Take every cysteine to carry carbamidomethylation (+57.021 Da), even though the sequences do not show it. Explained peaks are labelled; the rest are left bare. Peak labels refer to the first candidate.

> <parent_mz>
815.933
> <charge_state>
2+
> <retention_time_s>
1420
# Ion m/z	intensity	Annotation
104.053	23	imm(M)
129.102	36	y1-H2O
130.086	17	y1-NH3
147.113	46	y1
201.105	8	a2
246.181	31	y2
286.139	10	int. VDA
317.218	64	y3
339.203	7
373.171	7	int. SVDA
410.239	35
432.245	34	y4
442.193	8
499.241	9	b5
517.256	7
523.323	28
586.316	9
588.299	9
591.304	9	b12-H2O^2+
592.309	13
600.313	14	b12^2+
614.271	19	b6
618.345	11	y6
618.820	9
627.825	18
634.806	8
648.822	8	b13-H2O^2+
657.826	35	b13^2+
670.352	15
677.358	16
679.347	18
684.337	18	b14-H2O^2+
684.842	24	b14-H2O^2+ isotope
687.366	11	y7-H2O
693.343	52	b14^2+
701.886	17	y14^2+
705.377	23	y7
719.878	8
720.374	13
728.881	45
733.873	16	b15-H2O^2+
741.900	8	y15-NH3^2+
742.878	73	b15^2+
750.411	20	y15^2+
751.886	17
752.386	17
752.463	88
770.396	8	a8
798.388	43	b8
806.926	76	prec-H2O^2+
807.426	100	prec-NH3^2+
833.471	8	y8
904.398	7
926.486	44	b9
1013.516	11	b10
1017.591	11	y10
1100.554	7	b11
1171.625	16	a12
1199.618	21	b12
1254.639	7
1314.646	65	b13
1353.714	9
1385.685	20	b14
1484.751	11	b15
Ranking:
1) MPGGRDALKSSVDAVK	99%
Mods: none; Chemical formula: C68H119N21O23S; Cleavages seen: 12 of 15; Order not shown by the fragments: G3-R5, A7-L8

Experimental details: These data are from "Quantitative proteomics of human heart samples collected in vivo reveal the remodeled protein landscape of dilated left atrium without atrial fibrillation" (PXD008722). Sample from Homo sapiens. Sample conditions: material: right atrium biopsy; clinical group: mitral valve regurgitation; fraction: 11. Proteolytic enzyme: trypsin. Acquisition: HCD on Q Exactive.